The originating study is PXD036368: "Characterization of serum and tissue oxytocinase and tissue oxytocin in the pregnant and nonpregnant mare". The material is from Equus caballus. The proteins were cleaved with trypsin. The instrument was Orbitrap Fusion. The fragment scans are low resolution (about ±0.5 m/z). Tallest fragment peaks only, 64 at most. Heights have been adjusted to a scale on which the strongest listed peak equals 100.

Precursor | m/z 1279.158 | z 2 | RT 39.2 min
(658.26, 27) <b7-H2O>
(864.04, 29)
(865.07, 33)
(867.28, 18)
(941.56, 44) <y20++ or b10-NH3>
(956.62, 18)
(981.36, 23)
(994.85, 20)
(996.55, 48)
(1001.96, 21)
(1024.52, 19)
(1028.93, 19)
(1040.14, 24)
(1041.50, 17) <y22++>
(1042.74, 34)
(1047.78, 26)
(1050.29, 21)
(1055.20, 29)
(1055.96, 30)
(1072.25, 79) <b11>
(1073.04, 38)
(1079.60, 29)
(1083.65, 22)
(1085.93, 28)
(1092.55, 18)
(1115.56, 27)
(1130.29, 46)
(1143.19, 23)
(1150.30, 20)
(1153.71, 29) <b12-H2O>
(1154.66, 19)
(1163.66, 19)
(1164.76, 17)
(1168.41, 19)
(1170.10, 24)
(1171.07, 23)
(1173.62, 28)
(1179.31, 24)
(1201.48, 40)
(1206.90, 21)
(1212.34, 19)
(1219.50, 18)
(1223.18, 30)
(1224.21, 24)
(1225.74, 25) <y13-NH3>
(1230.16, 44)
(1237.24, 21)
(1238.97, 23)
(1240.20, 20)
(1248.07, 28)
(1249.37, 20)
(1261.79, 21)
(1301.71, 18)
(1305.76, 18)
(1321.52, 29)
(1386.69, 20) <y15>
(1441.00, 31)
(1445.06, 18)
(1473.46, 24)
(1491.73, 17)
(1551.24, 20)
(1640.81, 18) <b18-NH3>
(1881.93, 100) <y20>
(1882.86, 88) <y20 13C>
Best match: GTSTETVPNANVSGGSVVADLNGLAVK
Est. probability: 0.60
Measured neutral mass: 2556.301 Da